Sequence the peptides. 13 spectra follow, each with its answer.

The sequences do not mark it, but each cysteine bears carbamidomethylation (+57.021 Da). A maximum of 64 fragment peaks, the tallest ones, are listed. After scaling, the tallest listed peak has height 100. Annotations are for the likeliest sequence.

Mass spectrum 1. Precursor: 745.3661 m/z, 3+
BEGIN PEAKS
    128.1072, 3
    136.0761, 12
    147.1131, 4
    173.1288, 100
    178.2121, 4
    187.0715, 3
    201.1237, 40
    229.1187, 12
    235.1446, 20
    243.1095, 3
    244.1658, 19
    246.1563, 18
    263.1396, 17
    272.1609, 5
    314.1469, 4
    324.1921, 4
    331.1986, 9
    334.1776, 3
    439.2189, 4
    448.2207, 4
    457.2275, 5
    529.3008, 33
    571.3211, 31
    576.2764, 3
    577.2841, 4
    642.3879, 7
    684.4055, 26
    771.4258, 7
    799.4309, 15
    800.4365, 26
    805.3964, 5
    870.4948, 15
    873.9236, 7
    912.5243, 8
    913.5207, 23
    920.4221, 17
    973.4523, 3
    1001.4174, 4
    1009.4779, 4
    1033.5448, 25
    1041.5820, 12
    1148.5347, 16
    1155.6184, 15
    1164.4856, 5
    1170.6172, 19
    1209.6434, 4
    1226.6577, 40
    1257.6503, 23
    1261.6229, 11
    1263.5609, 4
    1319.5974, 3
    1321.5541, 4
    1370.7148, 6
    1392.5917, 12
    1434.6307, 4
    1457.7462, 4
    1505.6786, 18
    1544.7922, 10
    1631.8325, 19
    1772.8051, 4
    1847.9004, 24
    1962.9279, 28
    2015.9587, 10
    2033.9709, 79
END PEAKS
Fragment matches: 147.1131 = y1; 244.1658 = y2; 331.1986 = y3; 529.3008 = y5; 642.3879 = y6; 771.4258 = y7; 870.4948 = y8; 1170.6172 = y10; 1257.6503 = y11; 1544.7922 = y14; 1631.8325 = y15; 873.9236 = y16++; 1847.9004 = y17; 1962.9279 = y18; 2033.9709 = y19; 201.1237 = b2; 272.1609 = b3; 973.4523 = y18-NH3++; 2015.9587 = y19-H2O; 173.1288 = a2; 187.0715 = internal-AD; 229.1187 = internal-VE; 235.1446 = internal-YV-CO; 263.1396 = internal-YV; 136.0761 = imm(Y)
Top hit: SIADTDSSSLSHYVELPTSPK [confident, 99%]
Matched intensity: 57%
Bonds covered: 15 of 20
Species: Trichoplusia ni
Neutral mass: 2233.076 Da

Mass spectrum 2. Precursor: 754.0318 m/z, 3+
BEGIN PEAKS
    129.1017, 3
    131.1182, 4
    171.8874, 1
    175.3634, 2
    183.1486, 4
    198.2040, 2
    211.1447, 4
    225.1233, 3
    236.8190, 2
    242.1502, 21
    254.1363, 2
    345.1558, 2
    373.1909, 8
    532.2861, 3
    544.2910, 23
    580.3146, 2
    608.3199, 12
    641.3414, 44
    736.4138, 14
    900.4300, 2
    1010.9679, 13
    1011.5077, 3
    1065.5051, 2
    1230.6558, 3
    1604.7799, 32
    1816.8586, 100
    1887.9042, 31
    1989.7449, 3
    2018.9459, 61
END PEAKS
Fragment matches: 532.2861 = y9++; 1604.7799 = y15; 1816.8586 = y17; 1887.9042 = y18; 2018.9459 = y19; 242.1502 = b2; 373.1909 = b3; 900.4300 = y17-NH3++; 1065.5051 = y20-NH3++; 225.1233 = b2-NH3
Top hit: IQMAPDSGGQPDRLCTLTGSR [fairly confident, 90%]
Matched intensity: 65%
Bonds covered: 5 of 20
Neutral mass: 2259.074 Da

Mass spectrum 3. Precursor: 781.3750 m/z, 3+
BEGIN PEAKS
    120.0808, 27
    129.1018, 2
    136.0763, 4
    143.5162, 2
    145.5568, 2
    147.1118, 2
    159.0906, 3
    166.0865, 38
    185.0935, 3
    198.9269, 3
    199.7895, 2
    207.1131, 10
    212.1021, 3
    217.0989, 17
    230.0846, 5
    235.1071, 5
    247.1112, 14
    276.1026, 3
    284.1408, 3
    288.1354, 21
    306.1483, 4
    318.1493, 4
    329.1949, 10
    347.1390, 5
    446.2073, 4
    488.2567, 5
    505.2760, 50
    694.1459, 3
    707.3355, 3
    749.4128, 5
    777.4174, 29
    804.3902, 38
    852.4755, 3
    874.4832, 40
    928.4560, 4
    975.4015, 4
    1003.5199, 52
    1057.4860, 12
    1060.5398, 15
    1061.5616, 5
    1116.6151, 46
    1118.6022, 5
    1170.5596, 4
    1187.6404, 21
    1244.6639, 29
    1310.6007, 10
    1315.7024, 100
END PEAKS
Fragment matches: 147.1118 = y1; 505.2760 = y4; 707.3355 = y6; 804.3902 = y7; 235.1071 = b2; 306.1483 = b3; 1310.6007 = b11; 129.1018 = y1-H2O; 488.2567 = y4-NH3; 217.0989 = b2-H2O; 288.1354 = b3-H2O; 207.1131 = a2; 120.0808 = imm(F); 136.0763 = imm(Y)
Top hit: FSALYNSHLYNIDPSDPNFK [fairly confident, 90%]
Matched intensity: 29%
Bonds covered: 7 of 19
Neutral mass: 2341.103 Da

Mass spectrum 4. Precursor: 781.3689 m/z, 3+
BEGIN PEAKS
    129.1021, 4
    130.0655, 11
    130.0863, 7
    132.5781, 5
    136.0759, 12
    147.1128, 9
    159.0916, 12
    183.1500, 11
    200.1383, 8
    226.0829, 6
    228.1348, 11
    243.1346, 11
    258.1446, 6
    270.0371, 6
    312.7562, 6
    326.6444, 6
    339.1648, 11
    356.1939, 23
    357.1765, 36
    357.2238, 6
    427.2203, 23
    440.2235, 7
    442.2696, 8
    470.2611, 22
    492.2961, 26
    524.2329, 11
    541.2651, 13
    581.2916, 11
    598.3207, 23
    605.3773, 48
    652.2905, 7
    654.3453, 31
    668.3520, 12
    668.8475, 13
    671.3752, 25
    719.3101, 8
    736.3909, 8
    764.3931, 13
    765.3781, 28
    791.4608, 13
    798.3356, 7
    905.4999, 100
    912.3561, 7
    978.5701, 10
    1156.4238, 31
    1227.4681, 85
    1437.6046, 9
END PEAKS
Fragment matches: 147.1128 = y1; 912.3561 = y7; 1156.4238 = y9; 1227.4681 = y10; 1437.6046 = y12; 719.3101 = y12++; 492.2961 = b4; 605.3773 = b5; 791.4608 = b6; 905.4999 = b7; 129.1021 = y1-H2O; 130.0863 = y1-NH3; 258.1446 = y2-H2O; 130.0655 = y2-NH3++; 764.3931 = b13-H2O++; 136.0759 = imm(Y); 159.0916 = imm(W)
Top hit: HQLILWNPLADEDNEDYEK [fairly confident, 90%]
Matched intensity: 50%
Bonds covered: 8 of 18
Species: Trichoplusia ni
Neutral mass: 2341.085 Da

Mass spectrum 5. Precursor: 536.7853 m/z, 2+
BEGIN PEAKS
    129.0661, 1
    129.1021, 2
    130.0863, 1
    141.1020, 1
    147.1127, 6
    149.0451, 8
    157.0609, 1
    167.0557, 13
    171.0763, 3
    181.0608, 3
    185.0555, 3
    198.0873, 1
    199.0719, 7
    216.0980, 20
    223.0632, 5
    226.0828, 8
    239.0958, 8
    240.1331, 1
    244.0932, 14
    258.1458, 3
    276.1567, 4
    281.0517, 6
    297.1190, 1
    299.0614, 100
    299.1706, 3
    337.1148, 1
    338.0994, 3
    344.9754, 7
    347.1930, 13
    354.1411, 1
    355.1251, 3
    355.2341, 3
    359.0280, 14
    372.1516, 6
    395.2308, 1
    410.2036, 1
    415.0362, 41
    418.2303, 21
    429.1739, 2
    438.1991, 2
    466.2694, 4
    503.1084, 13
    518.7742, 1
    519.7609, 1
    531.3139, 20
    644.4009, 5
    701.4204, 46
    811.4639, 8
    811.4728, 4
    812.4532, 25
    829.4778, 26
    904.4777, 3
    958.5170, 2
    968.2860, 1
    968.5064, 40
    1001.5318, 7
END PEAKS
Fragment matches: 147.1127 = y1; 276.1567 = y2; 347.1930 = y3; 418.2303 = y4; 531.3139 = y5; 644.4009 = y6; 701.4204 = y7; 829.4778 = y8; 958.5170 = y9; 244.0932 = b2; 372.1516 = b3; 429.1739 = b4; 129.1021 = y1-H2O; 130.0863 = y1-NH3; 258.1458 = y2-H2O; 811.4639 = y8-H2O; 812.4532 = y8-NH3; 226.0828 = b2-H2O; 354.1411 = b3-H2O; 355.1251 = b3-NH3; 216.0980 = a2; 299.1706 = internal-QGL; 355.2341 = internal-GLLA
Top hit: NEQGLLAAEK [confident, 99%]
Matched intensity: 44%
Bonds covered: 9 of 9
Species: Trichoplusia ni
Neutral mass: 1071.556 Da

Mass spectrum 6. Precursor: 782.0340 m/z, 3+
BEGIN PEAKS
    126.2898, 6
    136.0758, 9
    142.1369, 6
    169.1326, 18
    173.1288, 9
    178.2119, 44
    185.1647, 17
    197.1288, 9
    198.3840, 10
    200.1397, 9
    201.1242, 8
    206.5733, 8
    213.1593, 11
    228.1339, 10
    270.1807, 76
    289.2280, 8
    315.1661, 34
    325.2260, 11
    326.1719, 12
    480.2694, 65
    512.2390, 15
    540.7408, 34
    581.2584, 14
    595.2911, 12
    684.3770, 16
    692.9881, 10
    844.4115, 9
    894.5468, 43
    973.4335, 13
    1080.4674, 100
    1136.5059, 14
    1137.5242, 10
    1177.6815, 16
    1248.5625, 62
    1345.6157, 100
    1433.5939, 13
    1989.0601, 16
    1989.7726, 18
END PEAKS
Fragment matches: 480.2694 = y4; 595.2911 = y5; 1080.4674 = y10; 540.7408 = y10++; 1248.5625 = y12; 1345.6157 = y13; 213.1593 = b2; 270.1807 = b3; 185.1647 = a2; 169.1326 = internal-PV-CO; 197.1288 = internal-PV; 326.1719 = internal-PVE; 512.2390 = internal-PVEAD
Top hit: VLGMPVEADSPPAPASDDDHAPR [fairly confident, 90%]
Matched intensity: 59%
Bonds covered: 7 of 22
Species: Trichoplusia ni
Neutral mass: 2343.080 Da

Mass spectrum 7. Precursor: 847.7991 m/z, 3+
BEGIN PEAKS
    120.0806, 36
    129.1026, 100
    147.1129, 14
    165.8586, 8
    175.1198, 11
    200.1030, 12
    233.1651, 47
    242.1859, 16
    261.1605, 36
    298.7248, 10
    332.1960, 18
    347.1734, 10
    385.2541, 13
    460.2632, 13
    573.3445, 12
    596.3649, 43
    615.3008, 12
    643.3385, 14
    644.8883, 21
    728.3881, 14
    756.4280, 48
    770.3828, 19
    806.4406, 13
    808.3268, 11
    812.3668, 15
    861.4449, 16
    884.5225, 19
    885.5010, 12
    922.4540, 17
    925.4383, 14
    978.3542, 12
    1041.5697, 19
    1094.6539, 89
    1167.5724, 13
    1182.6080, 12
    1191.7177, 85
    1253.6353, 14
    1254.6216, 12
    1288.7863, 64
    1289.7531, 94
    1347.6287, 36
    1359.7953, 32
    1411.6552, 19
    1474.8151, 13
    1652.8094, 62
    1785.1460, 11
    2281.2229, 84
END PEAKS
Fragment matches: 175.1198 = y1; 385.2541 = y3; 643.3385 = y5; 756.4280 = y6; 884.5225 = y7; 1094.6539 = y9; 1191.7177 = y10; 596.3649 = y10++; 1288.7863 = y11; 644.8883 = y11++; 1359.7953 = y12; 1474.8151 = y13; 806.4406 = y14++; 1041.5697 = y18++; 2281.2229 = y20; 261.1605 = b2; 332.1960 = b3; 460.2632 = b4; 573.3445 = b5; 1182.6080 = b10; 1253.6353 = b11; 233.1651 = a2; 200.1030 = internal-AQ; 242.1859 = internal-IK; 347.1734 = internal-FAQ; 120.0806 = imm(F)
Top hit: LFAQLQTQHDAPPPIKLEEPIR [confident, 99%]
Matched intensity: 60%
Bonds covered: 15 of 21
Species: Trichoplusia ni
Neutral mass: 2540.375 Da

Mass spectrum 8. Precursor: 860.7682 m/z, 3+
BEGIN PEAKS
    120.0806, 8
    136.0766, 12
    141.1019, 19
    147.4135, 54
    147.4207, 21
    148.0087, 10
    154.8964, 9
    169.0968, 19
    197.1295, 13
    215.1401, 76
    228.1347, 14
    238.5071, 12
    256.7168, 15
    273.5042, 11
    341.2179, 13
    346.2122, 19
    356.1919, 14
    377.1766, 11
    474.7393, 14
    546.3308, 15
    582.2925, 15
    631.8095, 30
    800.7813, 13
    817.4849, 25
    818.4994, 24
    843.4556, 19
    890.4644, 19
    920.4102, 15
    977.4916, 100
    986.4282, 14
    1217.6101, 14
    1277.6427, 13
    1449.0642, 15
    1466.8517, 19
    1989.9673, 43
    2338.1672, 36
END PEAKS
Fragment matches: 346.2122 = y3; 546.3308 = y5; 890.4644 = y9; 977.4916 = y10; 1277.6427 = y13; 2338.1672 = y23; 1217.6101 = b24++; 215.1401 = a2; 582.2925 = internal-PAANEV
Top hit: EIPAANEVQHTLSNVSGTADSIAQK [fairly confident, 90%]
Matched intensity: 39%
Bonds covered: 7 of 24
Species: Trichoplusia ni
Neutral mass: 2579.283 Da

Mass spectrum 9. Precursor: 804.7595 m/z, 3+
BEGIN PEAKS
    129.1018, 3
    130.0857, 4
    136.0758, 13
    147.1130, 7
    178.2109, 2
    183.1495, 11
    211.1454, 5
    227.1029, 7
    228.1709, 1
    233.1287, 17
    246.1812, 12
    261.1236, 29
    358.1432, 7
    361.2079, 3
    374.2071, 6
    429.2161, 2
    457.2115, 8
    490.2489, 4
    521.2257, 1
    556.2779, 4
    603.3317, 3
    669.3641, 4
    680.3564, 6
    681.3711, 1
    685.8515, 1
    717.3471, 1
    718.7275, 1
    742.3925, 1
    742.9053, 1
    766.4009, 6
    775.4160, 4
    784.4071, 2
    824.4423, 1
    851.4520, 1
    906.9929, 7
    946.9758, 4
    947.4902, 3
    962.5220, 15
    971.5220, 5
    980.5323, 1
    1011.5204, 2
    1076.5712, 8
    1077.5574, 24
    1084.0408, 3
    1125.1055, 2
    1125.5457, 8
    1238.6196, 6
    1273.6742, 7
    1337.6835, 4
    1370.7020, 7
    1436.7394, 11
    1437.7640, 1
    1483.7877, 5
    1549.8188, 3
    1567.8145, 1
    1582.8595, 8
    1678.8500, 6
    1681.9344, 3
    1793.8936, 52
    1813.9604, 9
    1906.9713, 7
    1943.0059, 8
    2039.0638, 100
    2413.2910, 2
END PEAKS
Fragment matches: 147.1130 = y1; 246.1812 = y2; 361.2079 = y3; 490.2489 = y4; 603.3317 = y5; 766.4009 = y6; 962.5220 = y8; 1077.5574 = y9; 1370.7020 = y11; 685.8515 = y11++; 1483.7877 = y12; 742.3925 = y12++; 1582.8595 = y13; 1681.9344 = y14; 906.9929 = y15++; 971.5220 = y16++; 2039.0638 = y17; 680.3564 = y17+++; 1076.5712 = y18++; 1125.1055 = y19++; 261.1236 = b2; 374.2071 = b3; 1084.0408 = b18++; 129.1018 = y1-H2O; 130.0857 = y1-NH3; 228.1709 = y2-H2O; 1011.5204 = y17-NH3++; 233.1287 = a2; 183.1495 = internal-PL-CO; 211.1454 = internal-PL; 227.1029 = internal-PE; 358.1432 = internal-PEM; 457.2115 = internal-PEMV; 521.2257 = internal-YLED; 556.2779 = internal-PEMVV; 669.3641 = internal-PEMVVI; 717.3471 = internal-PVYLED; 136.0758 = imm(Y)
Top hit: YPLPEMVVIHRDPVYLEDVK [confident, 99%]
Matched intensity: 70%
Bonds covered: 17 of 19
Species: Trichoplusia ni
Neutral mass: 2411.257 Da

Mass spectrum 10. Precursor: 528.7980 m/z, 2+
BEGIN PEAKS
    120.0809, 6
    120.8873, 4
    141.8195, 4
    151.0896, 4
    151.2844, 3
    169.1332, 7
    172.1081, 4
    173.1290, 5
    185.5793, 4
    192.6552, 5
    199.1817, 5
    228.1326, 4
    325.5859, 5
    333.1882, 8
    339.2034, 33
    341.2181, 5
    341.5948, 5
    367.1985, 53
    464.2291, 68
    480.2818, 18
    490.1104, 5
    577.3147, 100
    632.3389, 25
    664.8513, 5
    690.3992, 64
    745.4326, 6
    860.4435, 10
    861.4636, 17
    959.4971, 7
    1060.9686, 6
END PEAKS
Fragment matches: 333.1882 = y3; 464.2291 = y4; 577.3147 = y5; 690.3992 = y6; 367.1985 = b4; 480.2818 = b5; 339.2034 = a4
Top hit: (pyro)-QAALLLMTGR [fairly confident, 90%]
Matched intensity: 70%
Bonds covered: 4 of 9
Species: Trichoplusia ni
Neutral mass: 1055.581 Da

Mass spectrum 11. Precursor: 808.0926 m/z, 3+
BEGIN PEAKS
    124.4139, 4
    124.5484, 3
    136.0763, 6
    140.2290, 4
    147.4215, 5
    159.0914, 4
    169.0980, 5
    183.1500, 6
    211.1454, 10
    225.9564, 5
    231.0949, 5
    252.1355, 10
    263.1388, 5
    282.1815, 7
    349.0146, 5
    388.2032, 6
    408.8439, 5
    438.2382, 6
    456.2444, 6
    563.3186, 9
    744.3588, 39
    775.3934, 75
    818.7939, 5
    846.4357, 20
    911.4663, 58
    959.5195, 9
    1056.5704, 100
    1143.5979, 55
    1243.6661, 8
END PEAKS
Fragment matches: 563.3186 = y5; 775.3934 = y7; 388.2032 = y7++; 846.4357 = y8; 959.5195 = y9; 1056.5704 = y10; 1143.5979 = y11; 911.4663 = b8; 169.0980 = internal-PA; 183.1500 = internal-PI-CO; 211.1454 = internal-PI; 282.1815 = internal-IPA; 456.2444 = internal-PATVS; 136.0763 = imm(Y)
Top hit: NPPQYTPIPATVSPLAPDTTVSR [fairly confident, 90%]
Matched intensity: 77%
Bonds covered: 7 of 22
Species: Trichoplusia ni
Neutral mass: 2421.256 Da

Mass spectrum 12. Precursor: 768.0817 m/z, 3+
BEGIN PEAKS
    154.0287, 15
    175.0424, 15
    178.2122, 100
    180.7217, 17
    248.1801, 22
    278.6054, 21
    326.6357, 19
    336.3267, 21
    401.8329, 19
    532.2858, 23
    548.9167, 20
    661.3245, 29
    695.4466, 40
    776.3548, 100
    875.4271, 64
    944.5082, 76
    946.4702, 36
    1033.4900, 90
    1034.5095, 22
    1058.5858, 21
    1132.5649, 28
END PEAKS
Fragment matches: 532.2858 = y5; 661.3245 = y6; 776.3548 = y7; 875.4271 = y8; 946.4702 = y9; 1033.4900 = y10; 1132.5649 = y11; 944.5082 = b8
Top hit: (ac)-SKFDTLPILLVSAVDEATANR [fairly confident, 90%]
Matched intensity: 56%
Bonds covered: 8 of 20
Species: Trichoplusia ni
Neutral mass: 2301.223 Da

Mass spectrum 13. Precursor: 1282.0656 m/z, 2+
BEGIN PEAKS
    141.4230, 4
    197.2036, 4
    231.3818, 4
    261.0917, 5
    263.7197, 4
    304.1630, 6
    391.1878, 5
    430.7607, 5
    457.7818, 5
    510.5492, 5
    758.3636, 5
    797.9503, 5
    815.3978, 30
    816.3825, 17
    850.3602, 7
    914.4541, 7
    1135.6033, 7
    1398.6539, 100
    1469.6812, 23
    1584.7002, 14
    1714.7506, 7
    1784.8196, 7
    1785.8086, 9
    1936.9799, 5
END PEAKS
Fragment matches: 304.1630 = y2; 758.3636 = y6; 815.3978 = y7; 914.4541 = y8; 1398.6539 = y13; 1469.6812 = y14; 1584.7002 = y15; 1784.8196 = y17; 850.3602 = b8; 261.0917 = internal-ME; 1785.8086 = y17 iso1
Top hit: FAMEATQAEDAPGNSEVGPLDEER [fairly confident, 90%]
Matched intensity: 74%
Bonds covered: 9 of 23
Species: Trichoplusia ni
Neutral mass: 2562.117 Da

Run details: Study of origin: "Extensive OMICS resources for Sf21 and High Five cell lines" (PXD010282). Organisms in this study: Spodoptera frugiperda and Trichoplusia ni. Proteolysis was carried out with trypsin. Fragments with a clear isotope pattern were recalculated as singly charged ions.